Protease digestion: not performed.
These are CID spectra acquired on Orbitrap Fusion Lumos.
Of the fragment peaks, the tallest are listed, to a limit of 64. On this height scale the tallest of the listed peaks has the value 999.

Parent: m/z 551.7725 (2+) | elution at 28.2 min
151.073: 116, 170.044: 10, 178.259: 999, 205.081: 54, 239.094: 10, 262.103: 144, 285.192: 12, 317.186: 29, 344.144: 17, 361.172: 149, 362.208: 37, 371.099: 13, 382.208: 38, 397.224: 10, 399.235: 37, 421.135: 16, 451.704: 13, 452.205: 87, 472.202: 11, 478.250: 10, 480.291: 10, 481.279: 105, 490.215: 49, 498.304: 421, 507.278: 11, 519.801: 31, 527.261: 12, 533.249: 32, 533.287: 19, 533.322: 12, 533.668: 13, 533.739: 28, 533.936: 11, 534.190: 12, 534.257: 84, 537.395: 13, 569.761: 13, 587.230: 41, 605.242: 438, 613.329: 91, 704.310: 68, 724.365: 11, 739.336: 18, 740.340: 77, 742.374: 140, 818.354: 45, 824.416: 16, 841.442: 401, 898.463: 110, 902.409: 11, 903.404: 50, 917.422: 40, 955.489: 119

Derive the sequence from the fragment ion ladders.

Precursor m/z 551.7725 at 2+ works out to 1101.530 Da neutral mass.

y ladder (C-terminus first), start = water + proton (19.018):
y? 205.081: +186.063 = a gap consistent with W, or A + D, or E + G
y? 262.103: +57.022 = G
y? 361.172: +99.069 = V
y? 490.215: +129.043 = E
y? 605.242: +115.027 = D
y? 704.310: +99.068 = V
y? 818.354: +114.044 = N
y? 917.422: +99.068 = V
Subtracting the last y ion from MH+: 185.12 = a gap consistent with G + K

b ladder, read from the N-terminal end, beginning with a proton (1.007):
b? 285.192: +284.185 = a gap consistent with K + R
b? 399.235: +114.043 = N
b? 498.304: +99.069 = V
b? 613.329: +115.025 = D
b? 742.374: +129.045 = E
b? 841.442: +99.068 = V
b? 898.463: +57.021 = G
b? 955.489: +57.026 = G
From the last b ion to the whole peptide (MH+, less water): 129.04 = E

Result: (185.12 Da)VNVDEVGGE, incomplete where a mass is shown.

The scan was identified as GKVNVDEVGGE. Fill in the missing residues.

- GK: calculated 185.116, observed 185.12
Its calculated mass is 1101.530 Da, and the precursor gives 1101.530.

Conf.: 0.99
Peak assignments: 205.081 is y2, 262.103 is y3, 361.172 is y4, 490.215 is y5, 605.242 is y6, 704.310 is y7, 818.354 is y8, 917.422 is y9, 285.192 is b3, 399.235 is b4, 498.304 is b5, 613.329 is b6, 742.374 is b7, 841.442 is b8, 898.463 is b9, 955.489 is b10, 478.250 is b10^2+, 472.202 is y5-H2O, 587.230 is y6-H2O, 382.208 is b4-NH3, 480.291 is b5-H2O, 481.279 is b5-NH3, 724.365 is b7-H2O, 824.416 is b8-NH3, 344.144 is internal VDE